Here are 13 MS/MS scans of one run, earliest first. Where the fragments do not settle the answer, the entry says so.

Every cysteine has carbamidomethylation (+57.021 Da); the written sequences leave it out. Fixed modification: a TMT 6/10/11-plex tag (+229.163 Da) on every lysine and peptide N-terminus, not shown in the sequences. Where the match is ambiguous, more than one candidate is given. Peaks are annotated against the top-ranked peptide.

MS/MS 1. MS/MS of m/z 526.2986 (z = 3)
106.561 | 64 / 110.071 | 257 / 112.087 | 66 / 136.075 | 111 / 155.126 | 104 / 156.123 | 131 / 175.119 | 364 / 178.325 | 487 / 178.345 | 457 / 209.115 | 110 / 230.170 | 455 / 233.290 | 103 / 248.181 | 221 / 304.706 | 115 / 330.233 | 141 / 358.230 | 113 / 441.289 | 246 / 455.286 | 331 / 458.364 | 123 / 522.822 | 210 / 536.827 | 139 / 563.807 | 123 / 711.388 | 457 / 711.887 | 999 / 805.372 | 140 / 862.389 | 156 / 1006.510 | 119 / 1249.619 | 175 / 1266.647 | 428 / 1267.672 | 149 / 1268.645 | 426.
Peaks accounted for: y1 at 175.119, y6 at 805.372, y7 at 862.389, b1 at 358.230, b4^2 at 455.286, b5^2 at 536.827, a1 at 330.233, imm H at 110.071, imm R-NH3 at 112.087, imm Y at 136.075, whole tag at 230.170
Ranked matches: {"QKGHYIGCR": "very likely"}
Bonds covered: 6 of 8 | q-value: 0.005

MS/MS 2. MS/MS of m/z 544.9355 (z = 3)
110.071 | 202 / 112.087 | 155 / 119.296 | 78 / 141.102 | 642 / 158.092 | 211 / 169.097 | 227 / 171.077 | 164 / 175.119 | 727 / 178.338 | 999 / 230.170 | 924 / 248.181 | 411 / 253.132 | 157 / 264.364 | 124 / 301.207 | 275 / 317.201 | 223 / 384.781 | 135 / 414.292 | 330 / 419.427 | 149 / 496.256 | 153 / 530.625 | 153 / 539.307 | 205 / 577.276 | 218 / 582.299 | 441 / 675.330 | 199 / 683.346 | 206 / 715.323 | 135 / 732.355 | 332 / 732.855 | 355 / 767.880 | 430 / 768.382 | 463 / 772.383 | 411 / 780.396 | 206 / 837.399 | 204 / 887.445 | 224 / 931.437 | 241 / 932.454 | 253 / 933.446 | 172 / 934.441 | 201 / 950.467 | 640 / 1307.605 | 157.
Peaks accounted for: no assignments
Ranked matches: unknown

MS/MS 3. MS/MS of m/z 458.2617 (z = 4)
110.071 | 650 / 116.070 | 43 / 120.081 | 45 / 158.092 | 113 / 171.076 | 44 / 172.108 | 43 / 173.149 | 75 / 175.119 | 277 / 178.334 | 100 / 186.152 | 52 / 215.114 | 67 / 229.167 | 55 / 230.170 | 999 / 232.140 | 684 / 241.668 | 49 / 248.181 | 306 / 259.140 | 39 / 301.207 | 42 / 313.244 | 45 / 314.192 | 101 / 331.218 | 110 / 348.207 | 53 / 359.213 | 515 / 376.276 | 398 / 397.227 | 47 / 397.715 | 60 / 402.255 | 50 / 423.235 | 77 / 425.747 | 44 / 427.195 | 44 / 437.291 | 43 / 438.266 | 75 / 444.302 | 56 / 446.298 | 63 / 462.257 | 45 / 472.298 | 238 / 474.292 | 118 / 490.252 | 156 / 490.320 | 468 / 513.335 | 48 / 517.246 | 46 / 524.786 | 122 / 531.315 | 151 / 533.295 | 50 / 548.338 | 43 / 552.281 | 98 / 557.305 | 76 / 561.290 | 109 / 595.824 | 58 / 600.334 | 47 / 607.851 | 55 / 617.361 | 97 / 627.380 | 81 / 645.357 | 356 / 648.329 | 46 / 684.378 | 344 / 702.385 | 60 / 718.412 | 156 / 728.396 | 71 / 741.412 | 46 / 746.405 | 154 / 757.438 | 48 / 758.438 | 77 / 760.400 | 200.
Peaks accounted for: no assignments
Ranked matches: no confident match

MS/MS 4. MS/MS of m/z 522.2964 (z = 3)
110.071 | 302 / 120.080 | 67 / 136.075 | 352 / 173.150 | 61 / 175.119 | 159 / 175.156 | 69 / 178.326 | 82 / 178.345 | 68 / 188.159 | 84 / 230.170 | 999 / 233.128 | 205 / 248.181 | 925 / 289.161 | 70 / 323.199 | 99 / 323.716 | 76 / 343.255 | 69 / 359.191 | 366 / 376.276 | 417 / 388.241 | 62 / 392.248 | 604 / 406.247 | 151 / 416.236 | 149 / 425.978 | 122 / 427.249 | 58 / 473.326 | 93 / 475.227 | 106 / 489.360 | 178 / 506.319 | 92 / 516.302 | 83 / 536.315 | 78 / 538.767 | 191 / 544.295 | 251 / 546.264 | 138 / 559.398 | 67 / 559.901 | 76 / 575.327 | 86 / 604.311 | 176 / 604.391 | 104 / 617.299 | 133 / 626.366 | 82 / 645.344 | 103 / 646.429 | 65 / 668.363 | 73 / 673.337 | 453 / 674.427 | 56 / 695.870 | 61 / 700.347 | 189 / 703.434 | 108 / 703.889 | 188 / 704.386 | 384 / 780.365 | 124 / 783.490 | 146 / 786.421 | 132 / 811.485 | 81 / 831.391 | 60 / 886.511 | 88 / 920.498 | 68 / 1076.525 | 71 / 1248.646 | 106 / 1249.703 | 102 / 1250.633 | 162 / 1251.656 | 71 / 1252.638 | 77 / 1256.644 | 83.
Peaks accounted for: y1 at 376.276, y2 at 489.360, y3 at 604.391, b4^2 at 359.191, b7 at 1076.525, b7^2 at 538.767, b4-NH3 at 700.347, b5-NH3 at 831.391, whole tag at 230.170
Ranked matches: {"SREDMIDIK": "toss-up"}

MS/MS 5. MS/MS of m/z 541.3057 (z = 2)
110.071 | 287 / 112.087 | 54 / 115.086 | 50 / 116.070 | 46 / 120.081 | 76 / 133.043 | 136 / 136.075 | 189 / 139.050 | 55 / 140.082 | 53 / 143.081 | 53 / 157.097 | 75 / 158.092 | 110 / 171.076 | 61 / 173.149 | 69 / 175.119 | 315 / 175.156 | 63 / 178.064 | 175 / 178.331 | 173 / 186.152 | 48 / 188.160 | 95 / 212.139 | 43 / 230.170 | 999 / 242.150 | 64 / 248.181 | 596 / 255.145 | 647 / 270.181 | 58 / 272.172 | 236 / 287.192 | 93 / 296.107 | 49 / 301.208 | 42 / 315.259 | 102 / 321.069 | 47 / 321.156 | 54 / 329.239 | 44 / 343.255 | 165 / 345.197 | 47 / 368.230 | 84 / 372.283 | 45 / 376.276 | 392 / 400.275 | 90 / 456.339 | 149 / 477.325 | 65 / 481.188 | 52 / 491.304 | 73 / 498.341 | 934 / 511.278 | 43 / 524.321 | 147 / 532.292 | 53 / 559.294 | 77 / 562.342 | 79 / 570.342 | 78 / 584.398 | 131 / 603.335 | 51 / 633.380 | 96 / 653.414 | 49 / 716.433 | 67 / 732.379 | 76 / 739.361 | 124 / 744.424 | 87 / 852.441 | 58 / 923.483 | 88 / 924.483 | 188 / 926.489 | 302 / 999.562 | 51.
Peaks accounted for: no assignments
Ranked matches: no peptide assigned

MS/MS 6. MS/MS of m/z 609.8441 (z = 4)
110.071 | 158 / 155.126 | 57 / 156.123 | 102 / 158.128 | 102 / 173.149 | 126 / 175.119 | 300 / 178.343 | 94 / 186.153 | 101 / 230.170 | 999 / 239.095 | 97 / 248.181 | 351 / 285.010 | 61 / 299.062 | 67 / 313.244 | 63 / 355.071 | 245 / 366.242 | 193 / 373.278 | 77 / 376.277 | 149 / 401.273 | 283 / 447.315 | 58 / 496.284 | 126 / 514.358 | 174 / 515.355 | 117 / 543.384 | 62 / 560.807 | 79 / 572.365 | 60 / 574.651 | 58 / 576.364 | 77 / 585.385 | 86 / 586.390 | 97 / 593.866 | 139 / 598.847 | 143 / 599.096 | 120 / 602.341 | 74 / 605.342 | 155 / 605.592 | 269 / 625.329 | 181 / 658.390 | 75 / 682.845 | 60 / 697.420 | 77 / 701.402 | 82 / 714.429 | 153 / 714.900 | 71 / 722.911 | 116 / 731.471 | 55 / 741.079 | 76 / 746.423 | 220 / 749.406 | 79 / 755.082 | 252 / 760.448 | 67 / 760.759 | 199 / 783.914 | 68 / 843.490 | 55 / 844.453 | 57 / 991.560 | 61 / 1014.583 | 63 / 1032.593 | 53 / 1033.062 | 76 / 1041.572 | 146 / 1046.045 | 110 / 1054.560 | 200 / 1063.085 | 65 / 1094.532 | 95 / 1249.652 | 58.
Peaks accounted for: no assignments
Ranked matches: no peptide assigned

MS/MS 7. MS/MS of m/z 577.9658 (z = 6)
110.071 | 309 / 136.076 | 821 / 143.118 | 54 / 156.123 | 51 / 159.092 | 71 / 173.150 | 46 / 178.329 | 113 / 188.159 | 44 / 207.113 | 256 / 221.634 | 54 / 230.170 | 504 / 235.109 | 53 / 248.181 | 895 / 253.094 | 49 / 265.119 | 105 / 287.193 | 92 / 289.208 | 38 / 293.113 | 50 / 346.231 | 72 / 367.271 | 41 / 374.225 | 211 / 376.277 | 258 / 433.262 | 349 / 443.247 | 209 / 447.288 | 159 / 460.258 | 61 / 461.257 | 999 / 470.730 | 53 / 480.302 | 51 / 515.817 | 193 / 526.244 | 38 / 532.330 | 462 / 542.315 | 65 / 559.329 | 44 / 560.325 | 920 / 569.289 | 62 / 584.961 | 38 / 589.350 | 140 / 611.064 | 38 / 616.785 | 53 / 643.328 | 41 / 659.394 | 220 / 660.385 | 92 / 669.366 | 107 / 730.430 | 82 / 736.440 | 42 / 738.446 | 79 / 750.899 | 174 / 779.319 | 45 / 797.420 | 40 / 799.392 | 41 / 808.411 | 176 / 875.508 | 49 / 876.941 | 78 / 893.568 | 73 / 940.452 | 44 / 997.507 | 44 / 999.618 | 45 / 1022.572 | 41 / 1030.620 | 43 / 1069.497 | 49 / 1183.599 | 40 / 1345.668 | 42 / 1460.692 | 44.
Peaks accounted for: no assignments
Ranked matches: no confident match

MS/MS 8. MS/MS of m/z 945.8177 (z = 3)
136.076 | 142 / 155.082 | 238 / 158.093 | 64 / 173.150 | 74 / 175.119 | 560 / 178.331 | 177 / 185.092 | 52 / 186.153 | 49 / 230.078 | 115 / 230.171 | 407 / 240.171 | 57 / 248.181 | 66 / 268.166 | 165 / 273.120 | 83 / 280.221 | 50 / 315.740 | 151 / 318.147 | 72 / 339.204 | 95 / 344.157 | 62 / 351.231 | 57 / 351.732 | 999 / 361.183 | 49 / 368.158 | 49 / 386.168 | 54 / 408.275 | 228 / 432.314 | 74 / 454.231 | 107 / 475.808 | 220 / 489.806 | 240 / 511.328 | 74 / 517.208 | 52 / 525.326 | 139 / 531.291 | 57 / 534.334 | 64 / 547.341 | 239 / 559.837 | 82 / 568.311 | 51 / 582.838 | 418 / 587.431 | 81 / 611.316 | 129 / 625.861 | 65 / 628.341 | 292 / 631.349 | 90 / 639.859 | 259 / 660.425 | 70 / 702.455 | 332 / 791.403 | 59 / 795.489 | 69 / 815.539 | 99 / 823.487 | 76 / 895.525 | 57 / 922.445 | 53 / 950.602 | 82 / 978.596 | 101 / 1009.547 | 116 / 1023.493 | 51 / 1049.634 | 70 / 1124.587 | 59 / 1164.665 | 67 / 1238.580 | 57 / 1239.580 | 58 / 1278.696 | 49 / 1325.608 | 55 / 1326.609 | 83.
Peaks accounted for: no assignments
Ranked matches: unidentified

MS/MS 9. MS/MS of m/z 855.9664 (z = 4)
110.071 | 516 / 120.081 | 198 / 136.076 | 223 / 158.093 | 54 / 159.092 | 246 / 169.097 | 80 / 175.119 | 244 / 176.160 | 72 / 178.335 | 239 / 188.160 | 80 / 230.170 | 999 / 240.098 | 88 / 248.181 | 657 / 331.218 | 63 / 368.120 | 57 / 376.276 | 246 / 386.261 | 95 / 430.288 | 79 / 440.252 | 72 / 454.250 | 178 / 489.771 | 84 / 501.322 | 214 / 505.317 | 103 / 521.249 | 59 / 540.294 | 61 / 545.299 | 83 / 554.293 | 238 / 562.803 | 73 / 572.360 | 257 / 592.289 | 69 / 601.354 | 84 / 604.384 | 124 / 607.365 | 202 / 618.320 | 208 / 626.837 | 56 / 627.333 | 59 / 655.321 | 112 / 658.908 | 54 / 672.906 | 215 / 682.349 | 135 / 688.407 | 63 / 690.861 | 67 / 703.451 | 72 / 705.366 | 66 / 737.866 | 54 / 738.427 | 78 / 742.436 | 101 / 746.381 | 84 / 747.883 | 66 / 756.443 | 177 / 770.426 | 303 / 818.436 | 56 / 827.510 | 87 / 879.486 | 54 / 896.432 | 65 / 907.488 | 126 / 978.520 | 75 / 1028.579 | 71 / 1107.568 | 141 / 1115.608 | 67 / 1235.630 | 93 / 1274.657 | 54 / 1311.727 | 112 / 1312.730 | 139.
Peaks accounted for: y1 at 376.276, y2 at 505.317, y3 at 604.384, y4 at 703.451, b4 at 601.354, b8^2 at 672.906, imm Y at 136.076, imm W at 159.092, whole tag at 230.170
Ranked matches: {"NSAVISWKPPADDGGSWITNYVVEK": "very likely"}
Bonds covered: 6 of 24 | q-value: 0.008

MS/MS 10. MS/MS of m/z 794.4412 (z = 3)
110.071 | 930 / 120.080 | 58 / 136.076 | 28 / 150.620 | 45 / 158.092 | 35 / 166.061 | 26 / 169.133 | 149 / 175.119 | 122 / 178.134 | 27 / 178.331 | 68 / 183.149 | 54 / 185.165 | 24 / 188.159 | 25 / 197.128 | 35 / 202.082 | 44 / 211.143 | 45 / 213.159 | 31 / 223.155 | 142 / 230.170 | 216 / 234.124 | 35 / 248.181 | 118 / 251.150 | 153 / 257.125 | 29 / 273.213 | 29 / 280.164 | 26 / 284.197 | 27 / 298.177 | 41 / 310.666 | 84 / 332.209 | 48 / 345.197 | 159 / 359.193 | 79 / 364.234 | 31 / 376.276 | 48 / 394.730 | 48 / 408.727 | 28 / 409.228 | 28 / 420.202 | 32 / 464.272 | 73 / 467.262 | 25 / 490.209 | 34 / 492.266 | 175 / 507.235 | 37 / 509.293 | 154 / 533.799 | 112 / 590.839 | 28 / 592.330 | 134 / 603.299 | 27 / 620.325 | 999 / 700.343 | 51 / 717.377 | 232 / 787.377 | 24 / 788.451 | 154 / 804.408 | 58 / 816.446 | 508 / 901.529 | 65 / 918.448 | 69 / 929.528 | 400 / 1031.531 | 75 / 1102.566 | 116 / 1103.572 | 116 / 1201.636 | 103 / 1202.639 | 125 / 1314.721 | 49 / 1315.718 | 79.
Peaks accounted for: no assignments
Ranked matches: unknown
Several fragments fit a peptide of similar m/z: DFQPVLHLVALNSPLSGGMR (3+, m/z 794.11): y1 at 175.119, y4 at 420.202, b2 at 492.266, y5 at 507.235, b3 at 620.325, b4 at 717.377, y8 at 804.408, b5 at 816.446, y9 at 918.448, b6 at 929.528, y10 at 1031.531, y11 at 1102.566, y12 at 1201.636, y13 at 1314.721

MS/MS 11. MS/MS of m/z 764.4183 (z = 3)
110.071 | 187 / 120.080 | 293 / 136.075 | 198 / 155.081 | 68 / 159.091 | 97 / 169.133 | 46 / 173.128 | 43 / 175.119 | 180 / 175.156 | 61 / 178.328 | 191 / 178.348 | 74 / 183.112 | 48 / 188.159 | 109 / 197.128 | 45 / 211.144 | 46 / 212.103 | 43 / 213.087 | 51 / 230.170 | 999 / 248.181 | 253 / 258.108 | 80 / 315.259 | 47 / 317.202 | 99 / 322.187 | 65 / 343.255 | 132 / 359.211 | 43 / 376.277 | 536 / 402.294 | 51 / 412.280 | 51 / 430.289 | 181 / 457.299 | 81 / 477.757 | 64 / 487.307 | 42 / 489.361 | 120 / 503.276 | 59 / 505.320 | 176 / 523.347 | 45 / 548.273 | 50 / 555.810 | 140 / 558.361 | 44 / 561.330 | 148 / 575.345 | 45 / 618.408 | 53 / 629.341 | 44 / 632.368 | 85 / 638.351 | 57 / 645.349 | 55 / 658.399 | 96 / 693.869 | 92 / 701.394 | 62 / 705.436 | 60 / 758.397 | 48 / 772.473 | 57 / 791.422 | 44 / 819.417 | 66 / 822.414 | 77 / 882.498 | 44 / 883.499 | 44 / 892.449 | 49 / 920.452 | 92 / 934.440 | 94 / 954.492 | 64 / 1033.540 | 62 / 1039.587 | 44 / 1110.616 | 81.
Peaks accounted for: no assignments
Ranked matches: not identified

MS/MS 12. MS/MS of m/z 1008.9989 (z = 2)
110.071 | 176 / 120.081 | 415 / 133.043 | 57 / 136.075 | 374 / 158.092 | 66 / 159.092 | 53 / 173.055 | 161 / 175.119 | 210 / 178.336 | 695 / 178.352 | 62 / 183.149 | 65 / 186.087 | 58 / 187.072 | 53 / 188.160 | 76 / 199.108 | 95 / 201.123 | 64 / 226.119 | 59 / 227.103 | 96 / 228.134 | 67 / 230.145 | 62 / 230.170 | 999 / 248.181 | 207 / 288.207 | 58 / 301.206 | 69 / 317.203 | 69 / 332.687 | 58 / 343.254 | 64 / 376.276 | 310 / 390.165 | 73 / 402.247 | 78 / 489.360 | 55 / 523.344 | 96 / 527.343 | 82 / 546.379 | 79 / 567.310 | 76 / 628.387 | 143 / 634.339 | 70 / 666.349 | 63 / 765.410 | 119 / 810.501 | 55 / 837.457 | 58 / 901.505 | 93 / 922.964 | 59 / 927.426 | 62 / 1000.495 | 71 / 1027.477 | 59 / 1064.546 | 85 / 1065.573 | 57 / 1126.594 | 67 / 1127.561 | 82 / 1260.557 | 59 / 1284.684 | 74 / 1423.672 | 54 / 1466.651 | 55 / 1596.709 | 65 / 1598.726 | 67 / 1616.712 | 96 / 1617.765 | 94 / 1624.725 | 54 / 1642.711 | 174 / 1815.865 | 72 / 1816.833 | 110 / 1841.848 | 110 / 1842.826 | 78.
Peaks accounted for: no assignments
Ranked matches: unidentified

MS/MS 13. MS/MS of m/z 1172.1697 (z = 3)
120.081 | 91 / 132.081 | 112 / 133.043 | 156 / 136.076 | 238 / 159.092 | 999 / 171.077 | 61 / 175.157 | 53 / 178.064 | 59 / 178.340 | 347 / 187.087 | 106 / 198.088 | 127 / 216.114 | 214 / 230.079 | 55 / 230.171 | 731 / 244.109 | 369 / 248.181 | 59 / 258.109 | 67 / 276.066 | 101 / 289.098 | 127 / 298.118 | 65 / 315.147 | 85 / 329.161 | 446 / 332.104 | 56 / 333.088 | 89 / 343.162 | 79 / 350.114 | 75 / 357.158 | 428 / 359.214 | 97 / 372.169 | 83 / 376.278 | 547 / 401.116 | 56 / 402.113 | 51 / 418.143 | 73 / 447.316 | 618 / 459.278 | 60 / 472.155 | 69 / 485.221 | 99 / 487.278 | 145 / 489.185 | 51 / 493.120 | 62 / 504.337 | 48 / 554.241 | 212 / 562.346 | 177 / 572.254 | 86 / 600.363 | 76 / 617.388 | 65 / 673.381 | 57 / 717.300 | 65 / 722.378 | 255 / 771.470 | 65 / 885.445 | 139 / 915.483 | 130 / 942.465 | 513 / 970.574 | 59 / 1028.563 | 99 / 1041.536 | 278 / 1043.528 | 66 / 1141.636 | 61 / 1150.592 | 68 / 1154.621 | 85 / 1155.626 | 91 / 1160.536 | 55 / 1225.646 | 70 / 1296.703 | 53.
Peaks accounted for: no assignments
Ranked matches: unassigned

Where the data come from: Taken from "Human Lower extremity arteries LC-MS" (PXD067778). Organism: Homo sapiens. Experimental condition: material: lower extremity artery. Protein digestion was performed with trypsin. The fragmentation method was HCD, and the measurements were made on TripleTOF 5600.